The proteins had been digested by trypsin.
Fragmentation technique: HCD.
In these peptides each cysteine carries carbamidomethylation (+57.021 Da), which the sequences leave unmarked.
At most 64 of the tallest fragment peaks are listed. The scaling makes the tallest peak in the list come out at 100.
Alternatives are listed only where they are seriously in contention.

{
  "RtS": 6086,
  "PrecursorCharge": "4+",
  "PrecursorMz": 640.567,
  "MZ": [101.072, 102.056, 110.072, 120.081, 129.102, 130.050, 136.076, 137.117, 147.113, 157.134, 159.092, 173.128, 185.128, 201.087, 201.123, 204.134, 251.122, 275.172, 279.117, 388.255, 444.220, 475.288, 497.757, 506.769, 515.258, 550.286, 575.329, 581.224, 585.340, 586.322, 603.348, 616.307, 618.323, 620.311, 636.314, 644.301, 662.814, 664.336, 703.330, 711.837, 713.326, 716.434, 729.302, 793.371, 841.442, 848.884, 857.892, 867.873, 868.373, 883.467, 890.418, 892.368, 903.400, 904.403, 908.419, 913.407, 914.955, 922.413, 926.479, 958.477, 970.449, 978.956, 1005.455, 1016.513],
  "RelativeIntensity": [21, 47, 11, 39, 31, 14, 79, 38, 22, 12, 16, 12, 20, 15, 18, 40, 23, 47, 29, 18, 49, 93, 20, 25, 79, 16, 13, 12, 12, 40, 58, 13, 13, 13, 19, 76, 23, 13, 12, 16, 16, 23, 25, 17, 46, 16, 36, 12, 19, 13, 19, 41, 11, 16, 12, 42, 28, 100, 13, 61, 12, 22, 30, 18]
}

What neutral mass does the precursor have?
Evaluating 4 × (m/z − 1.00728) gives 2558.239 Da.

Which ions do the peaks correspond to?
immonium Q = 101.072, immonium E = 102.056, y1-H2O = 129.102, immonium Y = 136.076, y1 = 147.113, immonium W = 159.092, int VT-CO = 173.128, int AE = 201.087, int VT = 201.123, y2 = 204.134, y3 = 275.172, b4 = 444.220, y5 = 475.288, b5 = 515.258, y6-H2O = 585.340, y6-NH3 = 586.322, y6 = 603.348, a6 = 616.307, p-NH3⁴⁺ = 636.314, b6 = 644.301, b12-NH3²⁺ = 703.330, b12²⁺ = 711.837, y7 = 716.434, b13²⁺ = 793.371, b14-H2O²⁺ = 848.884, b14²⁺ = 857.892, b15-H2O²⁺ = 913.407, b15²⁺ = 922.413, y16²⁺ = 958.477, b16-NH3²⁺ = 970.449, b16²⁺ = 978.956

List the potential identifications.
SRAEAEAWYQ(deam)TKYEELQVTAGK (confident)

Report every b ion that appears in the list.
b4, b5, b6, b12, b13, b14, b15 and b16.

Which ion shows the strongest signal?
At m/z 922.413 the ion is b15²⁺, which denotes the first 15 residues (SRAEAEAWYQTKYEE), charge 2+.